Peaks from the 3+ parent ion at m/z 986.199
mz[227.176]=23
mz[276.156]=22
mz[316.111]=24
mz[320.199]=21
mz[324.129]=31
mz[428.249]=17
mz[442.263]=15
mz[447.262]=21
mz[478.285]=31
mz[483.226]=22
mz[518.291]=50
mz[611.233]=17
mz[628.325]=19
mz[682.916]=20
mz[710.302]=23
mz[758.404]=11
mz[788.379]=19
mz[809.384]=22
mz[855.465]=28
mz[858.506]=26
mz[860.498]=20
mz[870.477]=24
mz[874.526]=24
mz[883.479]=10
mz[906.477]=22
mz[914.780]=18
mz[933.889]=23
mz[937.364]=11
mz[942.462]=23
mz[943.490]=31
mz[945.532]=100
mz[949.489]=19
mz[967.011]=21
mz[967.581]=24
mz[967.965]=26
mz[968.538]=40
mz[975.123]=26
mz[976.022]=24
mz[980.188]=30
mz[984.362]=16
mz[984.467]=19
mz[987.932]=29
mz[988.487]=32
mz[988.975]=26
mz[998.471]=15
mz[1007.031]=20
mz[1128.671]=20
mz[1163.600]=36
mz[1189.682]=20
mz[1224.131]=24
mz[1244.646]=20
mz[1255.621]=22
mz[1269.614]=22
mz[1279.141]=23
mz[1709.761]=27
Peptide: IISAQDQLVEVAKEEASSISNIIAQATK (very likely, 90%)
Molecular formula: C127H218N34O46 | Intensity explained: 29% | Cleavages seen: 9 of 27 | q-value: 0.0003 | Neutral mass: 2955.575 Da
Peak labels:
mz[227.176]=23 b2
mz[276.156]=22 ?
mz[316.111]=24 ?
mz[320.199]=21 ?
mz[324.129]=31 ?
mz[428.249]=17 int EVAK
mz[442.263]=15 ?
mz[447.262]=21 y4
mz[478.285]=31 ?
mz[483.226]=22 ?
mz[518.291]=50 y5
mz[611.233]=17 ?
mz[628.325]=19 b6
mz[682.916]=20 ?
mz[710.302]=23 ?
mz[758.404]=11 ?
mz[788.379]=19 ?
mz[809.384]=22 ?
mz[855.465]=28 ?
mz[858.506]=26 y8
mz[860.498]=20 ?
mz[870.477]=24 ?
mz[874.526]=24 ?
mz[883.479]=10 ?
mz[906.477]=22 b17 2+
mz[914.780]=18 ?
mz[933.889]=23 ?
mz[937.364]=11 ?
mz[942.462]=23 ?
mz[943.490]=31 ?
mz[945.532]=100 y9
mz[949.489]=19 ?
mz[967.011]=21 ?
mz[967.581]=24 ?
mz[967.965]=26 ?
mz[968.538]=40 b9
mz[975.123]=26 ?
mz[976.022]=24 ?
mz[980.188]=30 prec-H2O 3+
mz[984.362]=16 ?
mz[984.467]=19 ?
mz[987.932]=29 ?
mz[988.487]=32 ?
mz[988.975]=26 ?
mz[998.471]=15 ?
mz[1007.031]=20 ?
mz[1128.671]=20 ?
mz[1163.600]=36 b22 2+
mz[1189.682]=20 ?
mz[1224.131]=24 ?
mz[1244.646]=20 ?
mz[1255.621]=22 ?
mz[1269.614]=22 ?
mz[1279.141]=23 ?
mz[1709.761]=27 ?

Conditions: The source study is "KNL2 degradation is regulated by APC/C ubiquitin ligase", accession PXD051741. Derived from Arabidopsis thaliana. Protein cleavage by trypsin. Source instrument: maXis.